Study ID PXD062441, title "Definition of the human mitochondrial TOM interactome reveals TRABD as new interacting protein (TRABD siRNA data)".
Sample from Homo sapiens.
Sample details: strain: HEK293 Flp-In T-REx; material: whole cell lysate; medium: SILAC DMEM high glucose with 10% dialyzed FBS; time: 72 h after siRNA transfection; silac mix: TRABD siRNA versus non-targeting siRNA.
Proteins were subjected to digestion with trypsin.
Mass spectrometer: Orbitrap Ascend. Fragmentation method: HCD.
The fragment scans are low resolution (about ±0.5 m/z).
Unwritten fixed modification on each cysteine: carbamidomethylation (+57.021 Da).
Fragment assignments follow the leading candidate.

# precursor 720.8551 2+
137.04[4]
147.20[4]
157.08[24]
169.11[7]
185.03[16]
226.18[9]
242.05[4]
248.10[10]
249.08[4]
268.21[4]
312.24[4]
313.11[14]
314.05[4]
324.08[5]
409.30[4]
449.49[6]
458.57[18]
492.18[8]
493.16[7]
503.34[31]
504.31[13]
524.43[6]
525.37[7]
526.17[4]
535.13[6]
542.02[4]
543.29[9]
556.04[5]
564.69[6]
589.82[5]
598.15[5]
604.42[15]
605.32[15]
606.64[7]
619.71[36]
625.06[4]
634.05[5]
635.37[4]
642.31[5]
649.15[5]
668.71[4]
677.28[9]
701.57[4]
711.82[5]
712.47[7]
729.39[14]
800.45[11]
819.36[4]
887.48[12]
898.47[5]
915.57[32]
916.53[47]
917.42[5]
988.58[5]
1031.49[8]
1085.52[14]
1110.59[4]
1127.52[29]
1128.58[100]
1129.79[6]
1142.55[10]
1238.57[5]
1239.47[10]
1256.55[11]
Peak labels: y2 242.05, y6 642.31, y7 729.39, y8 800.45, y9 887.48, y10 988.58, y11 1085.52, y11²⁺ 543.29, y12 1142.55, y13 1256.55, b2 185.03, y1-H2O 137.04, y13-H2O 1238.57, y13-NH3 1239.47, y13-H2O²⁺ 619.71, a2 157.08, prec-H2O²⁺ 711.82
Proposed sequence: AINGPTSASGDDISK(+8.01)
How sure: firm, 99%
Also possible: none
Mods: a heavy SILAC label on K15
Molecular formula: C52[13C]6H97N15[15N]2O25
Calculated mass: 1439.6984 Da
Error: -1.9 ppm
Intensity explained: 27%
Cleavages seen: 9 of 14
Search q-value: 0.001
From protein: RNA-binding protein FXR1 (FXR1, P51114)
Protein positions: 579-593
Taxon: Homo sapiens
Precursor neutral mass: 1439.696 Da